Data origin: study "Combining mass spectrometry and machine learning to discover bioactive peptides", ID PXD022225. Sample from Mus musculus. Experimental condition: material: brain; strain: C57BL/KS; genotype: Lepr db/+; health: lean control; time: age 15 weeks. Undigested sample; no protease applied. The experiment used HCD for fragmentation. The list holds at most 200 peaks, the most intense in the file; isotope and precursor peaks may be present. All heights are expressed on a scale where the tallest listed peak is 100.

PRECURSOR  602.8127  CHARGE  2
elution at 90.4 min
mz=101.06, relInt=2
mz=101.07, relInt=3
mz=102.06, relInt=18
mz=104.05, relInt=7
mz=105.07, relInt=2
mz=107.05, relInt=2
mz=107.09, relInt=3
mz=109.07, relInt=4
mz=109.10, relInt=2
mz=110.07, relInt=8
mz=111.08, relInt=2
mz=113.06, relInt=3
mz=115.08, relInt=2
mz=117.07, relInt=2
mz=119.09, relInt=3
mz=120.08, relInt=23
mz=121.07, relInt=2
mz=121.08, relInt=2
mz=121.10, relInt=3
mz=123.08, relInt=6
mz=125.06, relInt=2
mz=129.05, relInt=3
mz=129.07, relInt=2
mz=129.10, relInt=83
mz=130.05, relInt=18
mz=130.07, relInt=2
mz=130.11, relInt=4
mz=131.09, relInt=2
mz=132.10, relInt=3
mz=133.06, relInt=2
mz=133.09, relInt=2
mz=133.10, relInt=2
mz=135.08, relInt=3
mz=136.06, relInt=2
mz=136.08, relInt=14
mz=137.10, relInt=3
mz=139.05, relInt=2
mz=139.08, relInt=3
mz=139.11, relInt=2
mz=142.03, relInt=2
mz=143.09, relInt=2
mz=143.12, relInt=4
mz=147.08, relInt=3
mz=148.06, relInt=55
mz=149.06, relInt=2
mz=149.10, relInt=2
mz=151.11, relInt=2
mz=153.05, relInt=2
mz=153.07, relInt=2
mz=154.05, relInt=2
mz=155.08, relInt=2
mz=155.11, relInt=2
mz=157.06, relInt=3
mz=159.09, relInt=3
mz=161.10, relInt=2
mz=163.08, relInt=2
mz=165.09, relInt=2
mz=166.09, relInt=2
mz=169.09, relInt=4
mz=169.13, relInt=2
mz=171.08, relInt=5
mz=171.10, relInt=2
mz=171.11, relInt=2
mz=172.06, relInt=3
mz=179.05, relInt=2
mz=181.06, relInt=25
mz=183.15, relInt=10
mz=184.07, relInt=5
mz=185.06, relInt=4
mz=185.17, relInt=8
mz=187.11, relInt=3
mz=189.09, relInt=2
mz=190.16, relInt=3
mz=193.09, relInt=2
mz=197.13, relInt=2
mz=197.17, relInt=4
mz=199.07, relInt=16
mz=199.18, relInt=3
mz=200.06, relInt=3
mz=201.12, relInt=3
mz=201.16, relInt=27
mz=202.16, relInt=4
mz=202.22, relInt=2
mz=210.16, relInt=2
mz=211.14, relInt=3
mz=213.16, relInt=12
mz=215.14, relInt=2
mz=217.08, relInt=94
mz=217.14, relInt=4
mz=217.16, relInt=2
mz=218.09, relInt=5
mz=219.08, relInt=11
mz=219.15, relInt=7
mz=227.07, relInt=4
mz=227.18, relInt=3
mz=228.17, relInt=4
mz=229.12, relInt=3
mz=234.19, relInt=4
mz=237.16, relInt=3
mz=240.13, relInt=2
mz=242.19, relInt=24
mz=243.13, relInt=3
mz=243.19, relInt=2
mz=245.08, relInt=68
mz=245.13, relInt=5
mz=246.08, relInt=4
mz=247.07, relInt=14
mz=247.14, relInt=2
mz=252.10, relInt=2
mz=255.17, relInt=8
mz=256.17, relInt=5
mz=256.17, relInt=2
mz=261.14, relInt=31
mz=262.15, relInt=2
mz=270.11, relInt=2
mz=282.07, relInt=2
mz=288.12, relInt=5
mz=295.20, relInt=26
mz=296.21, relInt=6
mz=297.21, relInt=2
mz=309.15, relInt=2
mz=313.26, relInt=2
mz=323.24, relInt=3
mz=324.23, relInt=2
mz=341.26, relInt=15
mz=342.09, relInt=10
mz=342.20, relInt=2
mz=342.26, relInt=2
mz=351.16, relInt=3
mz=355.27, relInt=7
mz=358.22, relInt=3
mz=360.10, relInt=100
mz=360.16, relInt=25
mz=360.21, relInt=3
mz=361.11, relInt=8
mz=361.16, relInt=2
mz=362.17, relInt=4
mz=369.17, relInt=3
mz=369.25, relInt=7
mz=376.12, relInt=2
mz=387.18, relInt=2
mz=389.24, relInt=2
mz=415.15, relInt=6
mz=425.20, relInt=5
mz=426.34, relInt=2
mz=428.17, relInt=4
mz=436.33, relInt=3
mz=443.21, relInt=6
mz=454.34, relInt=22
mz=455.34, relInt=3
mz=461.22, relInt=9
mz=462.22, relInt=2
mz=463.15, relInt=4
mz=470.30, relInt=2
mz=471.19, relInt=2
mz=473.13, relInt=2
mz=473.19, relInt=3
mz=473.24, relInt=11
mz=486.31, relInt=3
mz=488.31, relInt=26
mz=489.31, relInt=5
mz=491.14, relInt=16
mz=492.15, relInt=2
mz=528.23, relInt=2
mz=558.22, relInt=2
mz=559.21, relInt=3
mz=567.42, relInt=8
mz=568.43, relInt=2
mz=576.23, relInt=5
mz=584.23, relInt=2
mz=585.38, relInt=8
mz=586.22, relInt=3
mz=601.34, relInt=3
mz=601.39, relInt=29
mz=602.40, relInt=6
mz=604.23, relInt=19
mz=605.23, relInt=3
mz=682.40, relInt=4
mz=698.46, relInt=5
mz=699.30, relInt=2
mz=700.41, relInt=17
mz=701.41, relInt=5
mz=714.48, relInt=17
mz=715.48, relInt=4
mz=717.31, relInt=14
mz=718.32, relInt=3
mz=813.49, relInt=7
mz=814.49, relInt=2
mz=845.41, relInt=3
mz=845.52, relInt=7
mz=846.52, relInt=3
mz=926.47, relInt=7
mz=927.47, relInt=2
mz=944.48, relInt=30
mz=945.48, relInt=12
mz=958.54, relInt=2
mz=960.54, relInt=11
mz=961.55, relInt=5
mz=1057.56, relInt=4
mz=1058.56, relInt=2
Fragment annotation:
m/z 148.06: y1
m/z 261.14: y2
m/z 360.21: y3
m/z 488.31: y4
m/z 714.48: y6
m/z 845.52: y7
m/z 960.54: y8
m/z 245.08: b2
m/z 360.10: b3
m/z 491.14: b4
m/z 717.31: b6
m/z 845.41: b7
m/z 944.48: b8
m/z 1057.56: b9
m/z 130.05: y1-H2O
m/z 243.13: y2-H2O
m/z 342.20: y3-H2O
m/z 470.30: y4-H2O
m/z 227.07: b2-H2O
m/z 342.09: b3-H2O
m/z 473.13: b4-H2O
m/z 586.22: b5-H2O
m/z 699.30: b6-H2O
m/z 926.47: b8-H2O
m/z 217.08: a2
m/z 463.15: a4
m/z 185.17: internal VL-CO
m/z 199.18: internal LL-CO
m/z 213.16: internal VL
m/z 217.14: internal ML-CO
m/z 219.08: internal DM-CO
m/z 227.18: internal LL
m/z 228.17: internal KV
m/z 242.19: internal LK
m/z 245.13: internal ML
m/z 247.07: internal DM
m/z 341.26: internal LKV
m/z 355.27: internal LLK
m/z 358.22: internal MLL
m/z 360.16: internal DML
m/z 376.12: internal EDM
m/z 454.34: internal LLKV
m/z 473.24: internal DMLL
m/z 486.31: internal MLLK
m/z 102.06: immonium E
m/z 104.05: immonium M
m/z 218.09: a2 M+1
m/z 243.19: internal LK M+1
m/z 246.08: b2 M+1
m/z 262.15: y2 M+1
m/z 342.26: internal LKV M+1
m/z 361.11: b3 M+1
m/z 361.16: internal DML M+1
m/z 455.34: internal LLKV M+1
m/z 489.31: y4 M+1
m/z 492.15: b4 M+1
m/z 715.48: y6 M+1
m/z 718.32: b6 M+1
m/z 846.52: y7 M+1
m/z 927.47: b8-H2O M+1
m/z 945.48: b8 M+1
m/z 961.55: y8 M+1
m/z 1058.56: b9 M+1
Best hit: DEDMLLKVLE [very high, 99%]
Mods: none | Chemical formula: C52H89N11O19S | Precursor error: +4.3 ppm | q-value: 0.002 | Protein: Secretogranin-2 (Scg2, Q03517) | Protein positions: 586-595 | Neutral mass: 1203.611 Da | Stretches of unproven order: D1-E2